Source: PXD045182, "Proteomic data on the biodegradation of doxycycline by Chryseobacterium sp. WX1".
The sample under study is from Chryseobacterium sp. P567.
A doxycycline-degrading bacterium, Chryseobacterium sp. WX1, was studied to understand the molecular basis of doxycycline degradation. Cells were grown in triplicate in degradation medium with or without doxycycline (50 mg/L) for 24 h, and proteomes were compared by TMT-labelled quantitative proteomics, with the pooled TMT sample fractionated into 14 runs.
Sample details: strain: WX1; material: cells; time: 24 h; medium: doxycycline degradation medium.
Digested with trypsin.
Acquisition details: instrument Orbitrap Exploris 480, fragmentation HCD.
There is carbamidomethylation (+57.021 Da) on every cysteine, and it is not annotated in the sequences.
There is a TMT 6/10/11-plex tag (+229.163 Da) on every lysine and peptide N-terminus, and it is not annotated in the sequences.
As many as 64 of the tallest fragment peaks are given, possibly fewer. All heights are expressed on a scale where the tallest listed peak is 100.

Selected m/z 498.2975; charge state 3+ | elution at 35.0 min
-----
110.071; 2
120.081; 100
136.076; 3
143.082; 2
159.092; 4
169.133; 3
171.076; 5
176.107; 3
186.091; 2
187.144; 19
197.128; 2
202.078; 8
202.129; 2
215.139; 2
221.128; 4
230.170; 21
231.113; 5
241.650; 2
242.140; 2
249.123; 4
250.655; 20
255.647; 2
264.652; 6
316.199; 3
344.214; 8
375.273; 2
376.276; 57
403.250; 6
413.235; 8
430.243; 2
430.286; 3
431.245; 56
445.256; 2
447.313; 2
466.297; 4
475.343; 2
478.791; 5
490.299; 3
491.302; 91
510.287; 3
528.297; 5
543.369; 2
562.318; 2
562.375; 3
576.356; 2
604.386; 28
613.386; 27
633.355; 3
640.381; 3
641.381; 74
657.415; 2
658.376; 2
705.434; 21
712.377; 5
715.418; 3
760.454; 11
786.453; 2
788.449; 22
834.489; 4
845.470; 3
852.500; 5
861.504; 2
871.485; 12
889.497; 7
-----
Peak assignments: 120.081 is immonium F, 491.302 is y_2, 641.381 is b_4, 376.276 is y_1, 431.245 is b_2, 604.386 is y_3, 613.386 is a_4, 788.449 is b_5, 705.434 is y_4, 230.170 is whole tag, 187.144 is internal TI-CO, 871.485 is b_6-H2O, 760.454 is a_5, 344.214 is b_1, 413.235 is b_2-H2O, 889.497 is b_6, 403.250 is a_2, 231.113 is internal FT-H2O, 852.500 is y_5, 528.297 is b_3, 834.489 is y_5-H2O, 221.128 is internal FT-CO, 249.123 is internal FT, 510.287 is b_3-H2O, 215.139 is internal TI, 861.504 is a_6, 197.128 is internal TI-H2O
Match: NSPLFTIDK (prob. 99%)
Calculated monoisotopic mass: 1491.8703 Da
Mass error: +0.3 ppm
Bonds covered: 8 of 8
Order not shown by the fragments: none